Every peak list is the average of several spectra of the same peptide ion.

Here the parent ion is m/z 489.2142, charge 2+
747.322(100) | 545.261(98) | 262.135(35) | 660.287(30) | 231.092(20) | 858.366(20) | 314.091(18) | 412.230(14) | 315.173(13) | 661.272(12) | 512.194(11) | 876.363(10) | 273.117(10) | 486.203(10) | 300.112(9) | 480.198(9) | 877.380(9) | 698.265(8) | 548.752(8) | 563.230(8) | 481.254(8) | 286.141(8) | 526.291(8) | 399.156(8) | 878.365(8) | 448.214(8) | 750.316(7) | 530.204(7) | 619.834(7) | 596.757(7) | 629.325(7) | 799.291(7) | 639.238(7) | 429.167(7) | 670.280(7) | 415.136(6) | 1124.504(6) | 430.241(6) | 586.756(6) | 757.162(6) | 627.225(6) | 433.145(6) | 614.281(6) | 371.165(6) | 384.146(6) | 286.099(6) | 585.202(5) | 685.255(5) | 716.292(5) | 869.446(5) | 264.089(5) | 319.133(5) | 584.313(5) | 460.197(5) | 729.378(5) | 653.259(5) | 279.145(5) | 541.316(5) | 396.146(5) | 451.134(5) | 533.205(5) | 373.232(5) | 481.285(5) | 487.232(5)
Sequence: TESDPWKD - 0.99
Mods: none
Chemical formula: C42H60N10O17
Share of listed intensity explained: 59%
Bonds covered: 6 of 7
Peak identities: 262.135 is y2, 448.214 is y3, 545.261 is y4, 660.287 is y5, 747.322 is y6, 876.363 is y7, 231.092 is b2, 433.145 is b4, 530.204 is b5, 716.292 is b6, 858.366 is y7-H2O, 300.112 is b3-H2O, 415.136 is b4-H2O, 512.194 is b5-H2O, 698.265 is b6-H2O, 480.198 is precursor-H2O++, 315.173 is int. WK, 399.156 is int. DPW, 412.230 is int. PWK, 877.380 is y7 13C

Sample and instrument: Sample from Zea mays. Fragmentation | CID.